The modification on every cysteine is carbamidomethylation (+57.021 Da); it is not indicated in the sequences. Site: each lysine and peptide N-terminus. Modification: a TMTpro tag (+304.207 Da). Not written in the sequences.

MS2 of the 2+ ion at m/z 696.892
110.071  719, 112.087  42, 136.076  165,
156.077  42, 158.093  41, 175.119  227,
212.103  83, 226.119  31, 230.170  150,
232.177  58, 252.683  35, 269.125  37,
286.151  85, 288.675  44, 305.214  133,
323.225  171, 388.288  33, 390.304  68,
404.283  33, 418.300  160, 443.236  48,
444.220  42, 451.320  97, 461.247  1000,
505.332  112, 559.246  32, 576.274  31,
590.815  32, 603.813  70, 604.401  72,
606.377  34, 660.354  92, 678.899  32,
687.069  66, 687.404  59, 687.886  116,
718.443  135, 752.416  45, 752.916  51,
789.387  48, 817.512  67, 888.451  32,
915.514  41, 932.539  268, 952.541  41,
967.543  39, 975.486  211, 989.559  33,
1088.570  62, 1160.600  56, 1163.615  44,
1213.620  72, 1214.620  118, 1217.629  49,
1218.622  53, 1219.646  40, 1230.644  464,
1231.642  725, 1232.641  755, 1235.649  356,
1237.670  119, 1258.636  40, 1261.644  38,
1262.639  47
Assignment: LSVNVDGTQR
Reliability: 0.99
PTMs: only the fixed ones
Intensity explained: 36%
Cleavages seen: 8 of 9
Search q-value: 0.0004
Source protein: Propionyl-CoA carboxylase alpha chain, mitochondrial (Pcca, Q91ZA3)
Position in protein: 599-608
Species: Mus musculus
Specificity: one end was not made by the enzyme
Fragment annotation:
110.071  719 = ?, 112.087  42 = imm R-NH3, 136.076  165 = ?,
156.077  42 = ?, 158.093  41 = y1-NH3, 175.119  227 = y1,
212.103  83 = ?, 226.119  31 = ?, 230.170  150 = ?,
232.177  58 = ?, 252.683  35 = ?, 269.125  37 = ?,
286.151  85 = y2-NH3, 288.675  44 = ?, 305.214  133 = cleaved tag,
323.225  171 = ?, 388.288  33 = ?, 390.304  68 = a1,
404.283  33 = ?, 418.300  160 = b1, 443.236  48 = y4-H2O,
444.220  42 = y4-NH3, 451.320  97 = ?, 461.247  1000 = y4,
505.332  112 = b2, 559.246  32 = y5-NH3, 576.274  31 = y5,
590.815  32 = ?, 603.813  70 = ?, 604.401  72 = b3,
606.377  34 = ?, 660.354  92 = ?, 678.899  32 = ?,
687.069  66 = ?, 687.404  59 = ?, 687.886  116 = p-H2O++,
718.443  135 = b4, 752.416  45 = ?, 752.916  51 = ?,
789.387  48 = y7, 817.512  67 = b5, 888.451  32 = y8,
915.514  41 = b6-NH3, 932.539  268 = b6, 952.541  41 = ?,
967.543  39 = ?, 975.486  211 = y9, 989.559  33 = b7,
1088.570  62 = ?, 1160.600  56 = ?, 1163.615  44 = ?,
1213.620  72 = ?, 1214.620  118 = ?, 1217.629  49 = ?,
1218.622  53 = ?, 1219.646  40 = ?, 1230.644  464 = ?,
1231.642  725 = ?, 1232.641  755 = ?, 1235.649  356 = ?,
1237.670  119 = ?, 1258.636  40 = ?, 1261.644  38 = ?,
1262.639  47 = ?

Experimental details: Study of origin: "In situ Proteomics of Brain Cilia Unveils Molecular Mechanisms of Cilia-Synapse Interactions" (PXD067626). Origin (species): Mus musculus. The sample: extract: streptavidin-enriched biotinylated proteins; fraction: fraction 6. The proteins had been digested by trypsin. Fragmentation: HCD.